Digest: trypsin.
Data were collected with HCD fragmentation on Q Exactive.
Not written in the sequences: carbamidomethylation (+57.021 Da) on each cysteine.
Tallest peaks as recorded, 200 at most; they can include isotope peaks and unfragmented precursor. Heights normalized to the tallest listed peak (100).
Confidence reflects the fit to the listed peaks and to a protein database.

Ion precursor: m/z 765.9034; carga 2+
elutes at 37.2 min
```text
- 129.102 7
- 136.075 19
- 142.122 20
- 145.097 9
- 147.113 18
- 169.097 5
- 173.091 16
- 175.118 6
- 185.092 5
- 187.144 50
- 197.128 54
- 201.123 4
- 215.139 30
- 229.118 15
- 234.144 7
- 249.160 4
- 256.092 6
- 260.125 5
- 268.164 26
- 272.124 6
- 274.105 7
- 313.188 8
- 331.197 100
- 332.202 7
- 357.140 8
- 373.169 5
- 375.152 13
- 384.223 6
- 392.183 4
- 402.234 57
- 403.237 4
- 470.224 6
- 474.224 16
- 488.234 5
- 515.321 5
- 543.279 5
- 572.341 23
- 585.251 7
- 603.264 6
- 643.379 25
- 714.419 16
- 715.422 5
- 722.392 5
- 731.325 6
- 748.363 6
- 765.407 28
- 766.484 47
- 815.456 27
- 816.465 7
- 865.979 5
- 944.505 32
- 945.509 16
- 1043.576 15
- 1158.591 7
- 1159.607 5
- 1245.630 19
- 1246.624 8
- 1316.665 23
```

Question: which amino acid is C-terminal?
Lysine, i.e. K.

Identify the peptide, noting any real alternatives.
{"ITASDVETAAGIAPSK": "99%"}

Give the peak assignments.
129.102 y1-H2O | 145.097 internal TA-CO | 147.113 y1 | 169.097 internal AP | 173.091 internal TA | 185.092 internal PS | 187.144 a2 | 197.128 b2-H2O | 201.123 internal VE-CO | 215.139 b2 | 229.118 internal VE | 234.144 y2 | 256.092 internal ASD-H2O | 260.125 internal TAS | 268.164 b3-H2O | 274.105 internal ASD | 313.188 y3-H2O | 331.197 y3 | 332.202 y3 iso1 | 373.169 internal ASDV | 375.152 internal TASD | 384.223 y4-H2O | 402.234 y4 | 403.237 y4 iso1 | 470.224 b5-H2O | 488.234 b5 | 515.321 y5 | 572.341 y6 | 643.379 y7 | 714.419 y8 | 715.422 y8 iso1 | 815.456 y9 | 816.465 y9 iso1 | 944.505 y10 | 945.509 y10 iso1 | 1043.576 y11 | 1158.591 y12 | 1245.630 y13 | 1246.624 y13 iso1 | 1316.665 y14

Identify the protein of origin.
Dihydrolipoyllysine-residue acetyltransferase component 4 of pyruvate dehydrogenase complex, chloroplastic (LTA2, Q9SQI8), residues 215 to 230; it is shared, with other genes numbering 2.